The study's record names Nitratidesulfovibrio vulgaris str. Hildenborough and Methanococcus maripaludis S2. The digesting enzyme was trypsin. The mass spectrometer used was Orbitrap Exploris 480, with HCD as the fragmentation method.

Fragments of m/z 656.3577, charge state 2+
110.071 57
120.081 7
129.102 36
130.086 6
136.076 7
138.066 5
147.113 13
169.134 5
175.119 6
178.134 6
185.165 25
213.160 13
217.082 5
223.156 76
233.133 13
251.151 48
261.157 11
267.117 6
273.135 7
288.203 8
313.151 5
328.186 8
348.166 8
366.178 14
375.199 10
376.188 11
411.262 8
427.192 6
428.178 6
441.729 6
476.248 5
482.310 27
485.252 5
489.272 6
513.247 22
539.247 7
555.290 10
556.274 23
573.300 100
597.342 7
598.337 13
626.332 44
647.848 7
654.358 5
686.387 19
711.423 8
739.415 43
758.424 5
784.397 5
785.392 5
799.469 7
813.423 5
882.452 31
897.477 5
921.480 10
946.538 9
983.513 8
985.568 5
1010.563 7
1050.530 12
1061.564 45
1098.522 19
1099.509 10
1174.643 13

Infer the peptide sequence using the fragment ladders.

Precursor m/z = 656.3577, charge = 2+, neutral mass = 1310.701 Da.

y series, read from the C-terminus, beginning at water plus a proton (19.018):
y1 147.113: +128.095 = K
y2 261.157: +114.044 = N
y3 375.199: +114.042 = N
y4 476.248: +101.049 = T
y5 573.300: +97.052 = P
y6 686.387: +113.087 = L/I
y7 799.469: +113.082 = L/I
y8 946.538: +147.069 = F
y9 1061.564: +115.026 = D
y10 1174.643: +113.079 = L/I
Last y ion to whole peptide (MH+): 137.07 = H

The b ions, taken from the N-terminus, build up from a proton (1.007):
b2 251.151: +250.144 = a mass that would fit H + L/I
b3 366.178: +115.027 = D
b4 513.247: +147.069 = F
b5 626.332: +113.085 = L/I
b6 739.415: +113.083 = L/I

The matching peptide is HIDFIIPTNNK; 1310.698 Da is its calculated mass. Caveat: nothing in these steps tells L from I.

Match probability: 0.99
Labelled peaks:
573.300 → y5
223.156 → a2
110.071 → immonium H
251.151 → b2
1061.564 → y9
626.332 → b5
739.415 → b6
129.102 → y1-18
556.274 → y5-17
513.247 → b4
686.387 → y6
366.178 → b3
1174.643 → y10
147.113 → y1
598.337 → a5
376.188 → int IDF
261.157 → y2
375.199 → y3
555.290 → y5-18
946.538 → y8
348.166 → b3-18
711.423 → a6
799.469 → y7
120.081 → immonium F
647.848 → precursor-17^2
489.272 → int IDFI
427.192 → int PTNN
130.086 → y1-17
485.252 → a4
476.248 → y4
313.151 → int PTN